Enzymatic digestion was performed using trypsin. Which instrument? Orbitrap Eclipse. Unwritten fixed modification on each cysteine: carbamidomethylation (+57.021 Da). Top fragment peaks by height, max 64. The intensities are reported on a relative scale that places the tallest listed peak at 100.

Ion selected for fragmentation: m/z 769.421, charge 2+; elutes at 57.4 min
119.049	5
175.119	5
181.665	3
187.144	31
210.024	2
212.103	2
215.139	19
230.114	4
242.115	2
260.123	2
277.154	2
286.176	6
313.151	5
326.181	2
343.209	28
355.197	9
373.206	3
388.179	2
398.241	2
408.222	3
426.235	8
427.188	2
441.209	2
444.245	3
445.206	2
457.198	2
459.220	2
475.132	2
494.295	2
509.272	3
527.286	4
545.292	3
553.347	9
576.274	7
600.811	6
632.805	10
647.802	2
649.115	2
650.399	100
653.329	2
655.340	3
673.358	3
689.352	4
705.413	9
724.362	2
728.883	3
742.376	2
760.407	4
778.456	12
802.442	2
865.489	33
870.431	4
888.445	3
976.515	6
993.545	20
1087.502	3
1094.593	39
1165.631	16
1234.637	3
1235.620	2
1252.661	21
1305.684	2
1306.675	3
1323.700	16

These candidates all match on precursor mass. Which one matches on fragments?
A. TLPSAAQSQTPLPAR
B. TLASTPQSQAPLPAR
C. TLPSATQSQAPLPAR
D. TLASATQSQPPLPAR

(D)

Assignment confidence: near certain
Fragment assignments:
  175.119 y1
  187.144 a2
  212.103 TQ-H2O internal
  215.139 b2
  230.114 TQ internal
  242.115 SAT-H2O internal
  260.123 SAT internal
  286.176 b3
  313.151 SQP internal
  326.181 y3-NH3
  343.209 y3
  355.197 b4-H2O
  373.206 b4
  426.235 b5-H2O
  441.209 QSQP internal
  444.245 b5
  445.206 TQSQ internal
  527.286 b6-H2O
  545.292 b6
  553.347 y5
  650.399 y6
  655.340 b7-H2O
  673.358 b7
  742.376 b8-H2O
  760.407 precursor-H2O++
  778.456 y7
  865.489 y8
  870.431 b9-H2O
  888.445 b9
  976.515 y9-NH3
  993.545 y9
  1094.593 y10
  1165.631 y11
  1252.661 y12
  1305.684 y13-H2O
  1306.675 y13-NH3
  1323.700 y13